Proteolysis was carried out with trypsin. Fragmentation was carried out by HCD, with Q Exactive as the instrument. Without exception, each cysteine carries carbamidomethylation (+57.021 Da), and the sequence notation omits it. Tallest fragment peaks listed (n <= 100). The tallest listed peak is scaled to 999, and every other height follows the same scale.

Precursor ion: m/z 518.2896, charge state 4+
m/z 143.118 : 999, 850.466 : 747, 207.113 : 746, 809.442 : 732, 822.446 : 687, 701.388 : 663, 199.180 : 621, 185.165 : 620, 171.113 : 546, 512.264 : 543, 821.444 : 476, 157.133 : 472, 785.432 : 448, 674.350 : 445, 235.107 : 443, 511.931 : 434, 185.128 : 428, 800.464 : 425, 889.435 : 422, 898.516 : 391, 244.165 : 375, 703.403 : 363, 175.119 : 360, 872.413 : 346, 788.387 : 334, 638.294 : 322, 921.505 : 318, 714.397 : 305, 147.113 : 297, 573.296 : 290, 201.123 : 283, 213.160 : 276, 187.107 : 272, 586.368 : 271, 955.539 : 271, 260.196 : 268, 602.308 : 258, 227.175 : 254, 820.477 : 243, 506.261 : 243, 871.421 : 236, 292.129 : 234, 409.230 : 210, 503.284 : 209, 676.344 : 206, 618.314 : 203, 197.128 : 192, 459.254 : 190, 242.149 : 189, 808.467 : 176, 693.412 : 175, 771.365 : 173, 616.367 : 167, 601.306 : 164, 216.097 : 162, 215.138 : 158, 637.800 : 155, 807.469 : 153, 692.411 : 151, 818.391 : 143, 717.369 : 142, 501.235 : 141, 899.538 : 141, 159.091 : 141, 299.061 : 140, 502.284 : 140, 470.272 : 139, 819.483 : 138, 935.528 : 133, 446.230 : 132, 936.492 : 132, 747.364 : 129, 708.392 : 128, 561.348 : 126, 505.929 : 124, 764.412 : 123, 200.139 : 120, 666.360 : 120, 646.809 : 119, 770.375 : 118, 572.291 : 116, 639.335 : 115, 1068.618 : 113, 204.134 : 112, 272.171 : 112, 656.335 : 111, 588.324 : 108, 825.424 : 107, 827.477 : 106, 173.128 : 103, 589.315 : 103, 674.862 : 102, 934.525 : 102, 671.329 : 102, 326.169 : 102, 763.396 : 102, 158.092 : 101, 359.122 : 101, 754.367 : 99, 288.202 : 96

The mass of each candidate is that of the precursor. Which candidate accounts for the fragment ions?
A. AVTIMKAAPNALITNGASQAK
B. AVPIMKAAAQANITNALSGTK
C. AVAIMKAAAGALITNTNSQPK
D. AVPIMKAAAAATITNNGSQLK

C, peptide AVAIMKAAAGALITNTNSQPK. The b and y ions that match come to 2 for A, 2 for B, 12 for C and 3 for D.

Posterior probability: 99%
Peak annotations: 143.118: a2 | 171.113: b2 | 674.350: y6 | 889.435: y8 | 244.165: y2 | 872.413: y8-NH3 | 788.387: y7 | 147.113: y1 | 573.296: y5 | 955.539: b11 | 871.421: y8-H2O | 459.254: y4 | 242.149: b3 | 771.365: y7-NH3 | 770.375: y7-H2O | 1068.618: b12 | 656.335: y6-H2O | 827.477: b9